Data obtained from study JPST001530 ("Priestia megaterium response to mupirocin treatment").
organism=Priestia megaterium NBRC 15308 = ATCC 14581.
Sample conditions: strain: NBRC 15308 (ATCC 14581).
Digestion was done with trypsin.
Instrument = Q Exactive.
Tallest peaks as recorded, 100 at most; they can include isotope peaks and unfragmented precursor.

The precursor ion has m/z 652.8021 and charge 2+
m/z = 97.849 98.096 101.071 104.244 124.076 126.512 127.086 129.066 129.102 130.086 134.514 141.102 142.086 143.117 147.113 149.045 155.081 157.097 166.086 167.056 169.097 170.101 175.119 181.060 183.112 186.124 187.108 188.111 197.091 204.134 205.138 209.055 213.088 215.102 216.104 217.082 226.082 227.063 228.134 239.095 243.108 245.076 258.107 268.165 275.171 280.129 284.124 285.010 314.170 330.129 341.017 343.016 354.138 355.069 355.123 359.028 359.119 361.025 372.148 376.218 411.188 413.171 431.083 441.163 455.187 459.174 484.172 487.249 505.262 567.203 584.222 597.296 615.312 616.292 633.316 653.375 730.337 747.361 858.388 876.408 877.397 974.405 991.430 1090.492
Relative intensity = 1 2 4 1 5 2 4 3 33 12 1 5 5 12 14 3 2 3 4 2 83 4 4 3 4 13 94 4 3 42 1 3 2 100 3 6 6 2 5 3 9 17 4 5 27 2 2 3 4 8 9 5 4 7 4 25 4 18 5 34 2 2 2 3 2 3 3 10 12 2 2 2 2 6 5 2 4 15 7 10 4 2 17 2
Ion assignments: y1 at 147.113; y2 at 204.134; y3 at 275.171; y4 at 376.218; y5 at 505.262; y6 at 633.316; y7 at 747.361; y8 at 876.408; y9 at 991.430; y10 at 1090.492; b2 at 215.102; b3 at 314.170; y1-18 at 129.102; y1-17 at 130.086; y2-18 at 186.124; y5-18 at 487.249; y6-18 at 615.312; y6-17 at 616.292; y7-17 at 730.337; y8-18 at 858.388; y9-17 at 974.405; b2-18 at 197.091; b4-18 at 411.188; a2 at 187.108; AG internal at 129.066; DE-28 internal at 217.082; DE-18 internal at 227.063; NQ internal at 243.108; DE internal at 245.076; QE internal at 258.107; DVD internal at 330.129; ENQ-18 internal at 354.138; DEN internal at 359.119; ENQ internal at 372.148; DVDE internal at 459.174; immonium Q at 101.071; a2 iso1 at 188.111; y2 iso1 at 205.138; b2 iso1 at 216.104
Peptide matches:
1) VDVDENQETAGK - secure, 99%
Mods: none
Elemental formula: C52H85N15O24
Calculated monoisotopic mass: 1303.5892 Da
Matched intensity: 67%
Backbone bonds with an ion: 10 of 11
Source protein: Thioredoxin (trxA, A0A0B6AGM2)
Precursor neutral mass: 1303.590 Da